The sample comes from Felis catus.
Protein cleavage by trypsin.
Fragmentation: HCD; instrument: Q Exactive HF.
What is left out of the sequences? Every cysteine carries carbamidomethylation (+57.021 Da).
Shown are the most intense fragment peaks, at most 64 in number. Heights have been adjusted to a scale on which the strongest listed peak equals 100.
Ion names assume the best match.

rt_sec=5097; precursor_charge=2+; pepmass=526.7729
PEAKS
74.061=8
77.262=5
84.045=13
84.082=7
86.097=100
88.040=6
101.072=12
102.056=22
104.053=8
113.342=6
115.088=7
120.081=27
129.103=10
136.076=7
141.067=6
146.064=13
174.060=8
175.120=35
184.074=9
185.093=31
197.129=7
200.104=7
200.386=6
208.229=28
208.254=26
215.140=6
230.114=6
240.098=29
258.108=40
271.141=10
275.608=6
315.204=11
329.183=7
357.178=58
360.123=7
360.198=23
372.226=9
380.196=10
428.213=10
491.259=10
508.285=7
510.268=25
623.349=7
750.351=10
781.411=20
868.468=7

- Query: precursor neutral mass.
  The calculation (m/z − 1.00728) × 2 returns 1051.531 Da.

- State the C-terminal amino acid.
  Arginine, R.

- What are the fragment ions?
  86.10: immonium L/I | 175.12: y1+ | 185.09: b2+ | 120.08: immonium F | 510.27: y4+ | 781.41: y7+ | 74.06: immonium T | 868.47: y8+ | 623.35: y5+

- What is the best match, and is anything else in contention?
  (ac)-AASGTLSTFR (0.98)

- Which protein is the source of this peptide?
  rRNA adenine N(6)-methyltransferase (TFB1M, A0ABI7XU82), residues 2 to 11.

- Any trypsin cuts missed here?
  None present.

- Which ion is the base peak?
  Identity of m/z 86.097: immonium L/I - the immonium ion of leucine or isoleucine.